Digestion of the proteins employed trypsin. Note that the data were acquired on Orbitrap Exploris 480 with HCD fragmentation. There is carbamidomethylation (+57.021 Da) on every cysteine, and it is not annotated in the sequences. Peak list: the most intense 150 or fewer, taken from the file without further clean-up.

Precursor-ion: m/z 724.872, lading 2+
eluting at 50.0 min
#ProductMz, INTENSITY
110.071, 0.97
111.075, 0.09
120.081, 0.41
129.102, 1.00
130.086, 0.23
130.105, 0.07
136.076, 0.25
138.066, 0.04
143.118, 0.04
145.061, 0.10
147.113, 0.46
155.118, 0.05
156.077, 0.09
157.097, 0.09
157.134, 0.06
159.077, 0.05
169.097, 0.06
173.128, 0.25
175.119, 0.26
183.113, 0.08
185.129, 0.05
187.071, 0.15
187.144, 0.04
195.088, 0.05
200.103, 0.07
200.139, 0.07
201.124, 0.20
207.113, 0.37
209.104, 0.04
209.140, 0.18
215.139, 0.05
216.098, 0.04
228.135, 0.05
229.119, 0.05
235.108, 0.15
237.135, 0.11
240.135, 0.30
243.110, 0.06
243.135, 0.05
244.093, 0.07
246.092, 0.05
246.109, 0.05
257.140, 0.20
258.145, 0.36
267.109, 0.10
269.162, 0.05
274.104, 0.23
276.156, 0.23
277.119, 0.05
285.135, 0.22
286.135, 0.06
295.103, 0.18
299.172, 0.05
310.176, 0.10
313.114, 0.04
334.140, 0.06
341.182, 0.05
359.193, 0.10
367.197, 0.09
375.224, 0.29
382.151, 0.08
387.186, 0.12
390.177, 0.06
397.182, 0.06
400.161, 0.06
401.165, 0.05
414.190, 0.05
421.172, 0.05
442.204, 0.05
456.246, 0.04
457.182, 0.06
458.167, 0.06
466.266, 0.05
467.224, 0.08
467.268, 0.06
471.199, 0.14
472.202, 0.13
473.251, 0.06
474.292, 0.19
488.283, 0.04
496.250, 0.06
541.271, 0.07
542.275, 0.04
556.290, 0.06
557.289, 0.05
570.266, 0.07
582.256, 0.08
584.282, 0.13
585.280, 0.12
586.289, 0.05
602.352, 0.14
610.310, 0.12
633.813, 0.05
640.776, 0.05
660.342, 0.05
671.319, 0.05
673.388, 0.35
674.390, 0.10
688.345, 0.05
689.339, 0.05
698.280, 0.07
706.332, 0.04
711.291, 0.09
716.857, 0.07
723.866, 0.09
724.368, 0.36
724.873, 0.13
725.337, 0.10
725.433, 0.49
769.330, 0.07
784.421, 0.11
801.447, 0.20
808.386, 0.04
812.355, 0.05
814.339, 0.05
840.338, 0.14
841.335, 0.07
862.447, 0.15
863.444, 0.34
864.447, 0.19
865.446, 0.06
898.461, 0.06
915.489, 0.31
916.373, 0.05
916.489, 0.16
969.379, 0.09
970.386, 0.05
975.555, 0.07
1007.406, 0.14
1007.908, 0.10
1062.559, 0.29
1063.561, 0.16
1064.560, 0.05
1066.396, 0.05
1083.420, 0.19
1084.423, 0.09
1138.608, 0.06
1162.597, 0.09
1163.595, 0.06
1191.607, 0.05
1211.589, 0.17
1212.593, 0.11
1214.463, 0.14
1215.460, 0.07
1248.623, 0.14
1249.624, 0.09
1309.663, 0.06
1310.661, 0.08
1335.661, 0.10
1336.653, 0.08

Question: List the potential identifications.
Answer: LSGEFNQAQVVEK (99%)

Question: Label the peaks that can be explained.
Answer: 120.081 -> immonium F, 129.102 -> y1-H2O, 130.086 -> y1-NH3, 130.105 -> y1-H2O isotope, 147.113 -> y1, 173.128 -> a2, 183.113 -> b2-H2O, 201.124 -> b2, 240.135 -> b3-H2O, 258.145 -> b3, 274.104 -> internal-SGE, 276.156 -> y2, 299.172 -> internal-AQV, 334.140 -> internal-GEF, 359.193 -> a4, 375.224 -> y3, 387.186 -> b4, 390.177 -> internal-FNQ, 421.172 -> internal-SGEF, 442.204 -> internal-NQAQ, 456.246 -> internal-QVVE, 474.292 -> y4, 602.352 -> y5, 673.388 -> y6, 674.390 -> y6 isotope, 724.873 -> p^2, 784.421 -> y7-NH3, 801.447 -> y7, 898.461 -> y8-NH3, 915.489 -> y8, 916.489 -> y8 isotope, 1062.559 -> y9, 1063.561 -> y9 isotope, 1064.560 -> y9 2nd isotope, 1191.607 -> y10, 1248.623 -> y11, 1249.624 -> y11 isotope, 1335.661 -> y12

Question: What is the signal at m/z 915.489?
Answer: Peak m/z 915.489 -> y8: the last 8 residues (NQAQVVEK), charge 1+.

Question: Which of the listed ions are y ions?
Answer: y1, y2, y3, y4, y5, y6, y7, y8, y9, y10, y11 and y12.